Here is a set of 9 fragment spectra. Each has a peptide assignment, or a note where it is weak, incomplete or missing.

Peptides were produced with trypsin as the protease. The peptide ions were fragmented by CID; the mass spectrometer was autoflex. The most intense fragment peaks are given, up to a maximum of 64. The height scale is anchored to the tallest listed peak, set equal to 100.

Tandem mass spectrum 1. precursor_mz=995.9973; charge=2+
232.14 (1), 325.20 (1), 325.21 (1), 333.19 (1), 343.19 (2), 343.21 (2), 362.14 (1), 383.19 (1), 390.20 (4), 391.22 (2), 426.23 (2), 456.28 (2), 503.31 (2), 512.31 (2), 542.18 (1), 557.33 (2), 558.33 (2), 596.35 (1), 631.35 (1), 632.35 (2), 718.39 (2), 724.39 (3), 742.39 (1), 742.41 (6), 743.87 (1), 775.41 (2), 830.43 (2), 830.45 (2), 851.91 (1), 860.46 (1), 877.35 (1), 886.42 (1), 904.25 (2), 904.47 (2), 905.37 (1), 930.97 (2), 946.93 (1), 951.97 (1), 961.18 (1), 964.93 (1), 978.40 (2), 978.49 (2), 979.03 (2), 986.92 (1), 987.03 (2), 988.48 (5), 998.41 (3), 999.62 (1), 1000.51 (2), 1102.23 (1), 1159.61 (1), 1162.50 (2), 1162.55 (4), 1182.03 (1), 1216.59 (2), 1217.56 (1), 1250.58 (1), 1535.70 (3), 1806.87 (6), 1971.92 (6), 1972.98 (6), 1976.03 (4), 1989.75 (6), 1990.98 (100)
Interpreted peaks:
m/z 232.14: y_2
m/z 333.19: y_3
m/z 390.20: y_4
m/z 631.35: y_6
m/z 718.39: y_7
m/z 775.41: y_8
m/z 1162.55: y_12
m/z 1535.70: y_16
m/z 1806.87: y_19
m/z 456.28: b_5
m/z 557.33: b_6
m/z 742.41: b_8
m/z 1000.51: b_11
m/z 1216.59: b_13
m/z 886.42: y_9-H2O
m/z 851.91: y_18-NH3++
m/z 951.97: y_20-NH3++
m/z 724.39: b_8-H2O
m/z 1990.98: p
Call: AISAITGQSGNSEGSQLGTGR
ID confidence: 0.99
Theoretical neutral mass: 1989.9716 Da
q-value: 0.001
Measured neutral mass: 1989.980 Da

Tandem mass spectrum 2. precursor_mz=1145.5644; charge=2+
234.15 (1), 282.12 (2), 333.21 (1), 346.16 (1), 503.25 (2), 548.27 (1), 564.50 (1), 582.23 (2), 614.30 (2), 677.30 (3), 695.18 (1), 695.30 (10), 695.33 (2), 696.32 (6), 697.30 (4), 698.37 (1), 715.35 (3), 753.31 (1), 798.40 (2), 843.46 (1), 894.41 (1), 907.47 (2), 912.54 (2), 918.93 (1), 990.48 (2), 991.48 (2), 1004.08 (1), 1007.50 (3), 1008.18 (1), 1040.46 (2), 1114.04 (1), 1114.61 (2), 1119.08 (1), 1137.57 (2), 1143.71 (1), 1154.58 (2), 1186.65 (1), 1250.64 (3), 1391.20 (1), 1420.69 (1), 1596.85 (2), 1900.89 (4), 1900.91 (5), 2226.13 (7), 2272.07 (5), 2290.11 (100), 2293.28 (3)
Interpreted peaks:
m/z 234.15: y_2
m/z 333.21: y_3
m/z 715.35: y_7
m/z 990.48: y_9
m/z 1137.57: y_10
m/z 1250.64: y_11
m/z 798.40: y_14++
m/z 1900.91: y_17
m/z 1007.50: y_18++
m/z 548.27: b_5
m/z 695.30: b_6
m/z 1040.46: b_9
m/z 677.30: b_6-H2O
m/z 2290.11: p
m/z 991.48: y_9 M+1
Call: FEISAM[+15.9949]PTFLFFQN[-17.0265]GEVVSK
ID confidence: 0.55
Next best: FEISAM[+15.9949]PTFLFFQ[-17.0265]NGEVVSK, probability 0.10; anything else, probability 0.35
Measured neutral mass: 2289.114 Da

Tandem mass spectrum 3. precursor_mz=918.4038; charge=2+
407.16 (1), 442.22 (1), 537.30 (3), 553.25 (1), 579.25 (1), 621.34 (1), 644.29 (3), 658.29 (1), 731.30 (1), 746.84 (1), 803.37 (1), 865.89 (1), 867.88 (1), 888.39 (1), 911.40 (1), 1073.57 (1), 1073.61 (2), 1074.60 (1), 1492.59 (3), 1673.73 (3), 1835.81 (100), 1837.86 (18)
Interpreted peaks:
m/z 579.25: y_6
m/z 553.25: y_11++
m/z 803.37: y_16++
m/z 867.88: y_17++
m/z 644.29: b_6
m/z 1673.73: b_16
m/z 865.89: b_17++
m/z 1835.81: p
Call: TEIGQDSAFGNHHAAHGS
ID confidence: 0.90
Theoretical neutral mass: 1834.7983 Da
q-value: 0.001
Measured neutral mass: 1834.793 Da

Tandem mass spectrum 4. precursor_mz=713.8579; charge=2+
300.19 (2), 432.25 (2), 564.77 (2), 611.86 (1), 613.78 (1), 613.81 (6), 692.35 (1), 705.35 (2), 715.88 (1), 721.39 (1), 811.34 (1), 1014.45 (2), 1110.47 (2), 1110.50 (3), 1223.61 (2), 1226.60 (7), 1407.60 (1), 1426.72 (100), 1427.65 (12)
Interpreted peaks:
m/z 432.25: y_4
m/z 705.35: y_7
m/z 1014.45: y_9
m/z 1226.60: y_11
m/z 613.81: y_11++
m/z 300.19: b_3
m/z 1110.50: b_10
m/z 1223.61: b_11
m/z 1426.72: p
Call: TVVIH[+57.0215]DGTDDLGK
ID confidence: 0.45
Next best: TVVIHD[+57.0215]GTDDLGK, probability 0.15; TVVIHDGTD[+57.0215]DLGK, probability 0.10; anything else, probability 0.30
Measured neutral mass: 1425.701 Da

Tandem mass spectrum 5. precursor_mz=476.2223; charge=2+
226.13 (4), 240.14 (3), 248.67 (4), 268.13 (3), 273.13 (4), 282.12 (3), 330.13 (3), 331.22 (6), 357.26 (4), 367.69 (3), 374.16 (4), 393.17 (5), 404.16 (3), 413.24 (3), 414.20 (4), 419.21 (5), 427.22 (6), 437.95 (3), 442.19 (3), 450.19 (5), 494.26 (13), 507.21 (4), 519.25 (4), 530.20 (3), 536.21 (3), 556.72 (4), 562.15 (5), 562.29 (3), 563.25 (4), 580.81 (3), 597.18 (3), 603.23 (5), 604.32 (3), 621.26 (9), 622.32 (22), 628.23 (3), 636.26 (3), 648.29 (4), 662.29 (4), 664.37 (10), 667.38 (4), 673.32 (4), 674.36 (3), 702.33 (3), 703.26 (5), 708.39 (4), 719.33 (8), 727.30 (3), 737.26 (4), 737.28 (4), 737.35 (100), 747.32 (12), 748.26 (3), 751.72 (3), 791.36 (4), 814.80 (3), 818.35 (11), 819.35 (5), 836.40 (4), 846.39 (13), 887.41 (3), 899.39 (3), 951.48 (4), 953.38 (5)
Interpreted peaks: nothing assigned
Call: no confident match
Measured neutral mass: 950.430 Da

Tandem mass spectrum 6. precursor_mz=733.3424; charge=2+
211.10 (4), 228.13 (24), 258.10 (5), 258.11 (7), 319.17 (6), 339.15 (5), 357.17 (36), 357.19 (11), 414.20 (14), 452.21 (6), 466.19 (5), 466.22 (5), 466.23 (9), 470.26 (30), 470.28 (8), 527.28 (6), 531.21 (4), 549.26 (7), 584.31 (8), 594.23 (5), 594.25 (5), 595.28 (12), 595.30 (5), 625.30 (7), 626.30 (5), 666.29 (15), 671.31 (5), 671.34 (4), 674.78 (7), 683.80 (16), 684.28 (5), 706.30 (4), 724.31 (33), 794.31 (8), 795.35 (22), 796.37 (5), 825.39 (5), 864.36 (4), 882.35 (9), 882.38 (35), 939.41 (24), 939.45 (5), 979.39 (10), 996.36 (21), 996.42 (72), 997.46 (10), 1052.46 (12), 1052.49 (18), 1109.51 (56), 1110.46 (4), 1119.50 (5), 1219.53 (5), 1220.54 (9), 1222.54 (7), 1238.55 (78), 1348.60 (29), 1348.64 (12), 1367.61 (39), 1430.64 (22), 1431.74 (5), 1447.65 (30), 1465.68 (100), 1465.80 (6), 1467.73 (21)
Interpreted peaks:
m/z 466.23: y_3
m/z 595.28: y_4
m/z 724.31: y_5
m/z 795.35: y_6
m/z 882.38: y_7
m/z 996.42: y_8
m/z 1109.51: y_9
m/z 1238.55: y_10
m/z 683.80: y_11++
m/z 228.13: b_2
m/z 357.17: b_3
m/z 470.26: b_4
m/z 584.31: b_5
m/z 671.34: b_6
m/z 706.30: y_5-H2O
m/z 864.36: y_7-H2O
m/z 979.39: y_8-NH3
m/z 1220.54: y_10-H2O
m/z 1348.60: y_11-H2O
m/z 211.10: b_2-NH3
m/z 1465.68: p
m/z 258.11: int. QE
Call: VQEINSAEEFD[+57.0215]K
ID confidence: 0.60
Next best: VQEINSAEEFDK[+57.0215], probability 0.10; anything else, probability 0.30
Measured neutral mass: 1464.670 Da

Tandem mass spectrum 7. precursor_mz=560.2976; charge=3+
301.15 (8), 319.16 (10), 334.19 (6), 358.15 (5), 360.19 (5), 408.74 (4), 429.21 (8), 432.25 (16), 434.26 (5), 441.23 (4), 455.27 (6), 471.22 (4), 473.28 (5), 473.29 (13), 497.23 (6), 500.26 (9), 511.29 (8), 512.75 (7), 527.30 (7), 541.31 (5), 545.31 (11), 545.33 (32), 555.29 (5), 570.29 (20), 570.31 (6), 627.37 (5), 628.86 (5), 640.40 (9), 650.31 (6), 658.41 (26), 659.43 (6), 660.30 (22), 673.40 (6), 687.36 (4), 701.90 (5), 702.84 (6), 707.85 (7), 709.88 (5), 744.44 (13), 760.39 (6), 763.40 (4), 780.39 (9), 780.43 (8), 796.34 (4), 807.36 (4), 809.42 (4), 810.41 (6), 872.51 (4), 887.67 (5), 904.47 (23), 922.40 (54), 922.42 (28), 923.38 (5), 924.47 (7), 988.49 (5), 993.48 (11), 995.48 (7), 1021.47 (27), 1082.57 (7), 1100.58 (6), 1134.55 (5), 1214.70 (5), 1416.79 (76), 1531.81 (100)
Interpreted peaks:
m/z 319.16: y_3
m/z 432.25: y_4
m/z 545.33: y_5
m/z 658.41: y_6
m/z 872.51: y_8
m/z 627.37: y_11++
m/z 1416.79: y_12
m/z 1531.81: y_13
m/z 807.36: b_6
m/z 922.40: b_7
m/z 1021.47: b_8
m/z 1134.55: b_9
m/z 301.15: y_3-H2O
m/z 993.48: a_8
Call: FDYRPQDVILLN[+0.9840]GK
ID confidence: 0.95
Theoretical neutral mass: 1677.8726 Da
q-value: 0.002
Measured neutral mass: 1677.871 Da

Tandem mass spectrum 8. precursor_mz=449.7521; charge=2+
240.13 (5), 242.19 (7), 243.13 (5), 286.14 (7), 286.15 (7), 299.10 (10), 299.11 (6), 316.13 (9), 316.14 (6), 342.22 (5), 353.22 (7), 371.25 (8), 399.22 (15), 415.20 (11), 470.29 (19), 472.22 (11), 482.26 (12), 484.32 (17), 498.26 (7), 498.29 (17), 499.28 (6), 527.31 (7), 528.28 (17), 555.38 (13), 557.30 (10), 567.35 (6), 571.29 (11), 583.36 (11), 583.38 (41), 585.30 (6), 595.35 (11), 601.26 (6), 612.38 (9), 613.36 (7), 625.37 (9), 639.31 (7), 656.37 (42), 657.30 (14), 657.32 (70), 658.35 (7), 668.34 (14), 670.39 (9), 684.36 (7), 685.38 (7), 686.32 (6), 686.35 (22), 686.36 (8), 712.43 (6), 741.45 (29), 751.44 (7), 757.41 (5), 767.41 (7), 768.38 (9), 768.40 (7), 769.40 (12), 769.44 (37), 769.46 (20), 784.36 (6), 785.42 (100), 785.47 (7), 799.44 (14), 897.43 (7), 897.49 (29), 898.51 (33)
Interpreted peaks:
m/z 286.15: y_2
m/z 415.20: y_3
m/z 528.28: y_4
m/z 657.32: y_5
m/z 785.42: y_6
m/z 242.19: b_2
m/z 484.32: b_4
m/z 613.36: b_5
m/z 639.31: y_5-H2O
m/z 767.41: y_6-H2O
m/z 768.38: y_6-NH3
m/z 353.22: b_3-H2O
m/z 595.35: b_5-H2O
m/z 898.51: p
Call: IKELEE[-18.0106]R
ID confidence: 0.55
Next best: IKELE[-18.0106]ER, probability 0.10; LKEIE[-18.0106]ER, probability 0.10; LKELE[-18.0106]ER, probability 0.10
Measured neutral mass: 897.490 Da

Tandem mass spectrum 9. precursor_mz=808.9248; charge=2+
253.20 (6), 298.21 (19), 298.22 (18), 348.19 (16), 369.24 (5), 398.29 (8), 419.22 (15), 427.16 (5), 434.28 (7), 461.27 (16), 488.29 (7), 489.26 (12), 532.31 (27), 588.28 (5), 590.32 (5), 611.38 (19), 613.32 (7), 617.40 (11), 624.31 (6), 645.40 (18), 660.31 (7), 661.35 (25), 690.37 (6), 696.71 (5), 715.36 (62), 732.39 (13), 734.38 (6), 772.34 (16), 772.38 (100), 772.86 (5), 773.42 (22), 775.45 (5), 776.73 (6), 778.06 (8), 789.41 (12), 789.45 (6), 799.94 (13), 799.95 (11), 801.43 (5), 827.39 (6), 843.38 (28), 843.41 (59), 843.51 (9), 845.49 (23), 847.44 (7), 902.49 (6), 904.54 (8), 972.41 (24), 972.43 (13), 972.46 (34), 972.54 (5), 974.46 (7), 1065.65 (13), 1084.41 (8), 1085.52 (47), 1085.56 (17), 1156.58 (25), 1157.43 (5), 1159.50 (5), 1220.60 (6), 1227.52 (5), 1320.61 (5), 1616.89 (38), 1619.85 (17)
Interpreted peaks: nothing assigned
Call: no peptide assigned
Measured neutral mass: 1615.835 Da